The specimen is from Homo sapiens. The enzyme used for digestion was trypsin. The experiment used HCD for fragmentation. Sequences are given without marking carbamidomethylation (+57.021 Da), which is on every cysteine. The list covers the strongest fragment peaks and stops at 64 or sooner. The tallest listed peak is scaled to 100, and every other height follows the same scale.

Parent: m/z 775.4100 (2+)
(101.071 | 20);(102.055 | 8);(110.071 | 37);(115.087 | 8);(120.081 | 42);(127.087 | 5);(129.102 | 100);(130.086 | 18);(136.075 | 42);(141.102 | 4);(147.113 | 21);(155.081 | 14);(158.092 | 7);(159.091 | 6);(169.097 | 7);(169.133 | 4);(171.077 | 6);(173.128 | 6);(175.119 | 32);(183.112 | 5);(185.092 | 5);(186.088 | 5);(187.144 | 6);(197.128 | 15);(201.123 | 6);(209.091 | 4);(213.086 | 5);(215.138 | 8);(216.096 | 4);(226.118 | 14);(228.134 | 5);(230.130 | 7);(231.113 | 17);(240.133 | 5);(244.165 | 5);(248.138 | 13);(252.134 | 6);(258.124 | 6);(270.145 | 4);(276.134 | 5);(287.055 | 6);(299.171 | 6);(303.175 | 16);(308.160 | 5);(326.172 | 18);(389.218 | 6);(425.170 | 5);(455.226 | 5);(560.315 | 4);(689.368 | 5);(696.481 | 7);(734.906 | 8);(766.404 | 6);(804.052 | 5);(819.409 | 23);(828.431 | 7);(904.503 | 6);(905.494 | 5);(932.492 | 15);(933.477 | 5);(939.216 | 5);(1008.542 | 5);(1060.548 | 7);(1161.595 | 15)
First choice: QFLTQLMQKEQR
Conf.: almost certain, 99%
Formula: C67H112N20O20S
Intensity explained: 31%
Bond coverage: 8 of 11
Precursor neutral mass: 1548.805 Da
Explained peaks:
| m/z | ion |
|---|---|
| 175.119 | y1 |
| 303.175 | y2 |
| 560.315 | y4 |
| 819.409 | y6 |
| 932.492 | y7 |
| 1060.548 | y8 |
| 1161.595 | y9 |
| 276.134 | b2 |
| 389.218 | b3 |
| 158.092 | y1-NH3 |
| 258.124 | b2-H2O |
| 101.071 | a1 |
| 248.138 | a2 |
| 766.404 | precursor-H2O^2 |
| 102.055 | immonium E |
| 120.081 | immonium F |